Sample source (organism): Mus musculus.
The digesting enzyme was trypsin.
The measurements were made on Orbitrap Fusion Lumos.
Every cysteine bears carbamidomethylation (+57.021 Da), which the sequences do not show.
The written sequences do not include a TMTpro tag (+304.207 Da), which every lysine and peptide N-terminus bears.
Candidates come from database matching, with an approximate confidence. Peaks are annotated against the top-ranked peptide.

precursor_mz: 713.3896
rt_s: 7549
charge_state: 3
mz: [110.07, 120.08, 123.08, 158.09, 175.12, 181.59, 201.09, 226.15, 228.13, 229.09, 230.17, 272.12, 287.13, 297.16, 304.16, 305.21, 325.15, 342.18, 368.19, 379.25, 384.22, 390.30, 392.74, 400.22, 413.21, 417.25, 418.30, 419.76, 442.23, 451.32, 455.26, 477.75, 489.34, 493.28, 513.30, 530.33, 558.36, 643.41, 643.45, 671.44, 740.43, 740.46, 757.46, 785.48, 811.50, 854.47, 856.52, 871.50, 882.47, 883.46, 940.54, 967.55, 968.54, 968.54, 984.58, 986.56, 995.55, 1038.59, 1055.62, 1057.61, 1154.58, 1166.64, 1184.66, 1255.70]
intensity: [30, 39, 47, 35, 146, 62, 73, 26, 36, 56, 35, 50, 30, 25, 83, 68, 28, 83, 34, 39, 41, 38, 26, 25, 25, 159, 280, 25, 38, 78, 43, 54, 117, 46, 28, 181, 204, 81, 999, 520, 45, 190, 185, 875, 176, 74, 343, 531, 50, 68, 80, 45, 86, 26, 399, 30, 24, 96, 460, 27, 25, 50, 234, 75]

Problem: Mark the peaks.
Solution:
y1-NH3: 158.09
y1: 175.12
int AE: 201.09
int LN: 228.13
int NN: 229.09
int AEA: 272.12
y2-NH3: 287.13
y2: 304.16
tag ion: 305.21
int LNN: 342.18
a1: 390.30
y3-NH3: 400.22
int ALNN: 413.21
y3: 417.25
b1: 418.30
int LNNL: 455.26
b2: 489.34
y4-NH3: 513.30
y4: 530.33
b3-H3PO4: 558.36
y5: 643.41
b4-H3PO4: 671.44
y6-NH3: 740.43
y6: 757.46
b5-H3PO4: 785.48
y7-NH3: 854.47
b6-H3PO4: 856.52
y7: 871.50
b5: 883.46
y8-NH3: 967.55
y8: 984.58
y9-NH3: 1038.59
y9: 1055.62
b8: 1154.58
y10-H2O: 1166.64
y10: 1184.66
y11: 1255.70

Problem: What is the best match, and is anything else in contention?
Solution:
1) LAS[+79.9663]LNAEALNNLLLER: almost certain, 99%

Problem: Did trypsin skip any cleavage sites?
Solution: None were missed.

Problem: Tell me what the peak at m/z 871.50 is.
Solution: You are looking at y7 at m/z 871.50, which corresponds to the last 7 residues (NNLLLER), charge 1+.